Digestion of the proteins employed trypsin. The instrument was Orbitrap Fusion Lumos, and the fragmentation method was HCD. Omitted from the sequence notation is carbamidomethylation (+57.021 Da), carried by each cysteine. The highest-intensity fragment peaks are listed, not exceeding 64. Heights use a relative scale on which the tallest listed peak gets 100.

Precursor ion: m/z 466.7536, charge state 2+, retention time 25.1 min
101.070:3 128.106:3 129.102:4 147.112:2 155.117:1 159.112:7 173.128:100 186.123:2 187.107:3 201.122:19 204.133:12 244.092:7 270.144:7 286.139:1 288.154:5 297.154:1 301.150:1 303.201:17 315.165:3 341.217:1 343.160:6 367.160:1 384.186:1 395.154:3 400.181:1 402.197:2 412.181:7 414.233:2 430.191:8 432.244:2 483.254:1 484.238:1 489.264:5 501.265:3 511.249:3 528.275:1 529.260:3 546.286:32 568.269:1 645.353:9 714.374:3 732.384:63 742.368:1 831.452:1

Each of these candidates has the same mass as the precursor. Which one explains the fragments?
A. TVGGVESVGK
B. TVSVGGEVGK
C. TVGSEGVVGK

(B)
Totals of matched b and y ions: 8 for A, 12 for B and 6 for C.

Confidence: confident, 99%
Assignments: 129.102 y1-H2O, 147.112 y1, 173.128 a2, 186.123 y2-H2O, 187.107 y2-NH3, 201.122 b2, 204.133 y2, 244.092 int. GGE, 270.144 b3-H2O, 286.139 int. GEV, 288.154 b3, 301.150 int. SVGG, 303.201 y3, 343.160 int. VGGE, 414.233 y4-H2O, 432.244 y4, 483.254 b6-H2O, 489.264 y5, 501.265 b6, 528.275 y6-H2O, 529.260 y6-NH3, 546.286 y6, 645.353 y7, 714.374 y8-H2O, 732.384 y8, 831.452 y9